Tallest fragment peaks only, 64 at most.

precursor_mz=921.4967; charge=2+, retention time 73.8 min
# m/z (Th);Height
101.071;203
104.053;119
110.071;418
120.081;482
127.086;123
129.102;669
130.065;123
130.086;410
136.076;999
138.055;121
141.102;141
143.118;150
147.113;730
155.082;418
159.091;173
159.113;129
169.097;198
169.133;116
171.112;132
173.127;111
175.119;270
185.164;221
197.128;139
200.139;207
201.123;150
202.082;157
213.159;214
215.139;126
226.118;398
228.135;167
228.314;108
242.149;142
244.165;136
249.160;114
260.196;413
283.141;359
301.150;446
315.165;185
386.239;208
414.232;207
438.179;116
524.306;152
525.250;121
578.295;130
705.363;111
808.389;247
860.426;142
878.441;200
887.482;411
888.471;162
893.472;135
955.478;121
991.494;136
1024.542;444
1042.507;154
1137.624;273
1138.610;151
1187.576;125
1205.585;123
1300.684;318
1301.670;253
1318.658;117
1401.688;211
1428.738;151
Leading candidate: VSNLQYLHSYLTYIK
Confidence: confident, 99%
PTMs: none
Error: +3.5 ppm
Explained intensity: 61%
Backbone bonds with an ion: 10 of 14
Protein's organism: Homo sapiens
Measured neutral mass: 1840.979 Da
Explained peaks: 101.071 immonium Q, 110.071 immonium H, 129.102 y1-H2O, 130.086 y1-NH3, 136.076 immonium Y, 147.113 y1, 159.113 a2, 169.097 b2-H2O, 197.128 LT-H2O internal, 200.139 NL-CO internal, 202.082 SN internal, 215.139 LT internal, 228.135 NL internal, 242.149 LQ internal, 260.196 y2, 283.141 b3-H2O, 301.150 b3, 315.165 SNL internal, 386.239 a4, 414.232 b4, 524.306 y4, 705.363 b6, 887.482 y7, 955.478 b8, 1024.542 y8, 1137.624 y9, 1187.576 b10-H2O, 1205.585 b10, 1300.684 y10, 1318.658 b11, 1401.688 b12-H2O, 1428.738 y11

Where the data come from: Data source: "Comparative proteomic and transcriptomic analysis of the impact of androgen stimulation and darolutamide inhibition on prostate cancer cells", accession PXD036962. The biological material was derived from Homo sapiens. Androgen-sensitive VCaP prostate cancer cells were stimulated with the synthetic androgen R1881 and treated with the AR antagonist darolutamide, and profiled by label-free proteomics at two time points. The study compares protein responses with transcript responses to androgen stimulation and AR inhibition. The protease here was trypsin. Instrument used: Q Exactive Plus. Fragmentation used: HCD.